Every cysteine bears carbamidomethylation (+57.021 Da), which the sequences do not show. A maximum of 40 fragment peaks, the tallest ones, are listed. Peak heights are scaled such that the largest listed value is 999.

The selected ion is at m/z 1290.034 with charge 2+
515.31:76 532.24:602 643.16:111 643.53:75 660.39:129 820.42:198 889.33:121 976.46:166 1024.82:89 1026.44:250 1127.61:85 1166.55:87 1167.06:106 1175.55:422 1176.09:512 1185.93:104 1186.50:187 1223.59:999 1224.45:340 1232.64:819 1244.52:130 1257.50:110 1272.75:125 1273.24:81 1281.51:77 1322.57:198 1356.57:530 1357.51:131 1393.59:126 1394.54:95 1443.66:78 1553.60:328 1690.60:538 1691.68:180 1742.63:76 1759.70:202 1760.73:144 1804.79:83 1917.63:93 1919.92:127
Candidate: DNPGFMNLHCAVSCGVCQPQCK
How sure: 0.99
Modifications: only the fixed ones | Elemental formula: C104H163N33O34S5 | Matched intensity: 83% | Backbone bonds with an ion: 13 of 21 | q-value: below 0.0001 | Organism: Prymnesium parvum | Observed mass: 2578.053 Da | Residues whose order the peaks leave open: P3-M6, N7-L8, G15-V16, P19-K22
Explained peaks:
515.31 76 y4-NH3
532.24 602 y4
643.16 111 unassigned
643.53 75 unassigned
660.39 129 y5
820.42 198 y6
889.33 121 b8
976.46 166 y8
1024.82 89 y17^2+ or b18^2+
1026.44 250 b9
1127.61 85 unassigned
1166.55 87 y20-H2O^2+
1167.06 106 unassigned
1175.55 422 y20^2+
1176.09 512 unassigned
1185.93 104 unassigned
1186.50 187 b10
1223.59 999 y10
1224.45 340 y10 13C
1232.64 819 y21^2+
1244.52 130 unassigned
1257.50 110 b11
1272.75 125 unassigned
1273.24 81 unassigned
1281.51 77 unassigned
1322.57 198 y11
1356.57 530 b12
1357.51 131 b12 13C
1393.59 126 y12
1394.54 95 y12 13C
1443.66 78 b13
1553.60 328 y13
1690.60 538 y14
1691.68 180 y14 13C
1742.63 76 b16-NH3
1759.70 202 b16
1760.73 144 b16 13C
1804.79 83 unassigned
1917.63 93 y16
1919.92 127 b17

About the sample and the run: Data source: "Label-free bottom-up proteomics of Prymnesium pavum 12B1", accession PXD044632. Derived from Prymnesium parvum. Conditions of this sample: strain: 12B1; material: lyophilized cell pellet; extract: tryptic peptides (urea/SDS lysate). The protein sample was treated with trypsin for digestion. The mass spectrometer used was Orbitrap Fusion, with CID as the fragmentation method. Fragments were measured at unit resolution, so match them within 0.5 m/z.